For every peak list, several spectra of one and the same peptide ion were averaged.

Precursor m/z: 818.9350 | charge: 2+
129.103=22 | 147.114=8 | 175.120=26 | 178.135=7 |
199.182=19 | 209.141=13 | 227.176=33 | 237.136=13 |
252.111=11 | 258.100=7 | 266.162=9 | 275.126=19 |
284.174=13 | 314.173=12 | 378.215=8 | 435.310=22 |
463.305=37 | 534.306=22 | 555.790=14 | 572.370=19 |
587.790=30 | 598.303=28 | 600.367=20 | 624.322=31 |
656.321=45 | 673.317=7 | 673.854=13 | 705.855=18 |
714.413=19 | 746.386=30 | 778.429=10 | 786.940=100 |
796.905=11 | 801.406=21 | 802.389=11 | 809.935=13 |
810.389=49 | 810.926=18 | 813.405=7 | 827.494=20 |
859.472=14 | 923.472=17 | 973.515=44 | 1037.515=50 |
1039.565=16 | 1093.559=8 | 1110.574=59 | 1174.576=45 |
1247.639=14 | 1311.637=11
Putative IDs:
1. LIVHHNLPDLM[Oxidation]YR, probability 0.99
Mods: oxidation on M11; Molecular formula: C74H117N21O19S; Theoretical neutral mass: 1635.8555 Da; Matched intensity: 84%; From protein: Inducible lysine decarboxylase (cadA, P0A9H3); Protein positions: 596-608; Protein's organism: Escherichia coli
Assigned peaks:
y1: 175.120
a2: 199.182
internal-VH-CO: 209.141
b2: 227.176
internal-VH: 237.136
internal-HN: 252.111
internal-HH: 275.126
a4: 435.310
b4: 463.305
y4-CH4SO: 534.306
y9-CH4SO++: 555.790
a5: 572.370
y9++: 587.790
y4: 598.303
b5: 600.367
y10-CH4SO++: 624.322
y10++: 656.321
y11-CH4SO++: 673.854
y11++: 705.855
b6: 714.413
y6-CH4SO: 746.386
parent-CH4SO++: 786.940
parent-H2O++: 809.935
y6: 810.389
b7: 827.494
y7-CH4SO: 859.472
y7: 923.472
y8-CH4SO: 973.515
y8: 1037.515
b9: 1039.565
y9-CH4SO: 1110.574
y9: 1174.576
y10-CH4SO: 1247.639
y10: 1311.637

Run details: Organism(s): Escherichia coli. The fragments were produced by HCD.